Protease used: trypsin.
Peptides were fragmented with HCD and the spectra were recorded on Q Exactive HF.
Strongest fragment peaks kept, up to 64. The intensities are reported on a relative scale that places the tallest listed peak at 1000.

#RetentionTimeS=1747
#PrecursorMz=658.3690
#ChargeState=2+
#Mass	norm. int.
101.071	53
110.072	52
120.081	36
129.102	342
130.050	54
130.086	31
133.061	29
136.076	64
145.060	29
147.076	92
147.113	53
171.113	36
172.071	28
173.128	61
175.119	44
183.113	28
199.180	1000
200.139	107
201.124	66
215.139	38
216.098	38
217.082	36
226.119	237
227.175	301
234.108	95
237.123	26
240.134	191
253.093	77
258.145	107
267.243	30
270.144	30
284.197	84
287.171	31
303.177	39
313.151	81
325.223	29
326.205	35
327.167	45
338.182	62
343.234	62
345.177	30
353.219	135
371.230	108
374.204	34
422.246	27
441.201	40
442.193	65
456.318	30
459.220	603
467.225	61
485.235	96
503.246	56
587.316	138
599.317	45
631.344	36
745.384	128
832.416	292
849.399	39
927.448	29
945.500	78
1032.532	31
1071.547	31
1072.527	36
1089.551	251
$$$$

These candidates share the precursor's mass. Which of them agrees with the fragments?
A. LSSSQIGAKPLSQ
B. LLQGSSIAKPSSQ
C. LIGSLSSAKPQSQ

Best fit: C
Matched b and y ions stand at 4 for A, 4 for B and 12 for C.

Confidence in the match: confident, 99%
Matched peaks: 101.071 = immonium Q, 130.050 = y1-NH3, 145.060 = int(GS), 147.076 = y1, 171.113 = int(IG), 173.128 = int(SL-CO), 183.113 = int(SL-H2O), 199.180 = a2, 200.139 = int(AK), 201.124 = int(SL), 216.098 = y2-H2O, 217.082 = y2-NH3, 226.119 = int(PQ), 227.175 = b2, 234.108 = y2, 240.134 = int(IGS-H2O), 258.145 = int(IGS), 284.197 = b3, 287.171 = int(SAK), 313.151 = int(PQS), 343.234 = a4, 345.177 = int(GSLS), 353.219 = b4-H2O, 371.230 = b4, 374.204 = int(SSAK), 442.193 = y4-NH3, 459.220 = y4, 587.316 = y5, 745.384 = y7, 832.416 = y8, 945.500 = y9, 1032.532 = y10, 1071.547 = y11-H2O, 1072.527 = y11-NH3, 1089.551 = y11